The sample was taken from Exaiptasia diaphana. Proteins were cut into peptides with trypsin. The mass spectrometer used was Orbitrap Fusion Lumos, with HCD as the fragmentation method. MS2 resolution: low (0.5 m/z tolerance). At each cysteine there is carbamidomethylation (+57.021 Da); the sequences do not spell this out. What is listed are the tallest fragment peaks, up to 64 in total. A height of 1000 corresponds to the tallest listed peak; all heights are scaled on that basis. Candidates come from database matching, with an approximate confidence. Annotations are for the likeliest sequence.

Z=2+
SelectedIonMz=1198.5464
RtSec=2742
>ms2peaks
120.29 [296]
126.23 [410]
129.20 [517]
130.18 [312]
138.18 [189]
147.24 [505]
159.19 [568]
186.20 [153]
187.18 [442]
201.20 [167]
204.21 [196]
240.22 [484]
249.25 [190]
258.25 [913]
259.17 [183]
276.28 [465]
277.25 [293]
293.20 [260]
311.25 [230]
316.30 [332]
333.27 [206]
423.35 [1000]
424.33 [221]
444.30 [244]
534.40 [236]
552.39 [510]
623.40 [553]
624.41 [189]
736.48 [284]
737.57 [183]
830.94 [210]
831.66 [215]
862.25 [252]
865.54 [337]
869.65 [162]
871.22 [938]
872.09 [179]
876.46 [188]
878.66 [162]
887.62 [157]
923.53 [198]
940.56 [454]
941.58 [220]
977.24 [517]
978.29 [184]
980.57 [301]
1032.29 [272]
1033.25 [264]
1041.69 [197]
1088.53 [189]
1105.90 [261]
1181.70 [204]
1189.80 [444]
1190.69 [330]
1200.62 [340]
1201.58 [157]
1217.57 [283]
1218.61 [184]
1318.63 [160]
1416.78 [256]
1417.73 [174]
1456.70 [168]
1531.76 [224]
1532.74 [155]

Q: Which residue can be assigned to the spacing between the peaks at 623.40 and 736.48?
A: Delta = 113.08; match: leucine or isoleucine (L/I) (residue mass 113.08).

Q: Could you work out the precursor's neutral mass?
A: 2395.078 Da, where the mass equals 2 times (m/z − 1.00728).

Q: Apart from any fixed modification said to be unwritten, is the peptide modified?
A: No, there is none to report.

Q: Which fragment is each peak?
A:
* 147.24 = y1 +K
* 276.28 = y2 +E
* 423.35 = y3 +F
* 552.39 = y4 +E
* 623.40 = y5 +A
* 736.48 = y6 +L
* 865.54 = y7 +E
* 980.57 = y8 +D
* 1456.70 = y12
* 871.22 = y14++ +QR
* 977.24 = y16++ +PD
* 1105.90 = y18++ +EQ
* 187.18 = b2 +SV
* 316.30 = b3 +E
* 444.30 = b4 +Q
* 940.56 = b8
* 1200.62 = b10 +PY
* 1416.78 = b12 +TD
* 1531.76 = b13 +D
* 830.94 = b14++ +E
* 887.62 = b15++ +L
* 129.20 = y1-H2O
* 258.25 = y2-H2O
* 534.40 = y4-H2O
* 923.53 = b8-NH3
* 159.19 = a2
* 1189.80 = precursor-H2O++
* 120.29 = F immonium
* 424.33 = y3 iso1
* 624.41 = y5 iso1
* 941.58 = b8 iso1
* 1201.58 = b10 iso1
* 1417.73 = b12 iso1
* 1532.74 = b13 iso1

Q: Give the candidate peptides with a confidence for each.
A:
1) SVEQPDQRPYTDDELAEFEK 99%

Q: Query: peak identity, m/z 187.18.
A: m/z: 187.18 | Ion: b2 | Description: the first 2 residues (SV), charge 1+

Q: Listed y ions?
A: y1, y2, y3, y4, y5, y6, y7, y8, y12, y14, y16 and y18.

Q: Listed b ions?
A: b2, b3, b4, b8, b10, b12, b13, b14 and b15.

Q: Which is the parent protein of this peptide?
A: EF-hand domain-containing protein (A0A913XQG4), residues 319 to 338.